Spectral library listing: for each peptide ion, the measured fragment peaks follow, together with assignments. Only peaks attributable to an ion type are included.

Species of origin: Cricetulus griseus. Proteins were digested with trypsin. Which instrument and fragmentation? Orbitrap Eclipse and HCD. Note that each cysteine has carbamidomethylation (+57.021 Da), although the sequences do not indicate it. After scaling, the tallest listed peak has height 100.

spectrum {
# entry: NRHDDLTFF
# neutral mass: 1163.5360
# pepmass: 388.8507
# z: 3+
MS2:
1. 319.635 [100] b(5)(2+)
2. 166.086 [89] y(1)
3. 417.695 [61] b(7)-H2O(2+)
4. 638.261 [40] b(5)
5. 834.379 [31] b(7)-H2O
6. 376.176 [28] b(6)(2+)
7. 751.345 [16] b(6)
8. 426.702 [16] b(7)(2+)
9. 852.398 [14] b(7)
10. 380.211 [8] a(3)
11. 262.121 [7] b(4)(2+)
}
Assignment confidence: high, 99%

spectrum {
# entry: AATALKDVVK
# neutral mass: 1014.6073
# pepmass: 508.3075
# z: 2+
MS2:
1. 437.272 [100] y(8)(2+)
2. 147.112 [77] y(1)
3. 129.102 [59] y(1)-H2O
4. 873.535 [51] y(8)
5. 701.454 [49] y(6)
6. 143.081 [48] b(2)
7. 772.490 [47] y(7)
8. 115.086 [43] a(2)
9. 472.791 [43] y(9)(2+)
10. 499.304 [39] precursor-H2O(2+)
11. 130.086 [37] y(1)-NH3
12. 770.435 [32] b(8)
13. 588.369 [32] y(5)
14. 244.128 [26] b(3)
15. 671.371 [23] b(7)
16. 226.118 [20] b(3)-H2O
17. 297.156 [18] b(4)-H2O
18. 246.181 [16] y(2)
19. 386.750 [16] y(7)(2+)
20. 173.092 [16] int(AT)
21. 460.274 [15] y(4)
22. 345.251 [14] y(3)
23. 869.506 [13] b(9)
24. 463.789 [13] y(9)-H2O(2+)
25. 315.168 [10] b(4)
26. 442.267 [10] y(4)-H2O
27. 145.097 [7] int(AT-CO)
28. 351.232 [6] y(6)(2+)
29. 410.238 [6] b(5)-H2O
30. 653.357 [5] b(7)-H2O
31. 752.435 [5] b(8)-H2O
32. 742.446 [4] a(8)
}
Assignment confidence: high, 99%

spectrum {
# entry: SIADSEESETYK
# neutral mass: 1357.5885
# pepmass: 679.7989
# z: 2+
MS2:
1. 173.128 [100] a(2)
2. 1158.472 [64] y(10)
3. 201.122 [33] b(2)
4. 1087.437 [24] y(9)
5. 972.408 [20] y(8)
6. 756.332 [10] y(6)
7. 147.112 [10] y(1)
8. 627.299 [9] y(5)
9. 885.382 [7] y(7)
10. 272.161 [6] b(3)
11. 1140.463 [5] y(10)-H2O
12. 187.071 [5] int(AD)
13. 310.176 [4] y(2)
14. 411.225 [4] y(3)
15. 274.101 [3] int(ADS)
16. 159.077 [3] int(AD-CO)
17. 387.188 [2] b(4)
}
Assignment confidence: high, 99%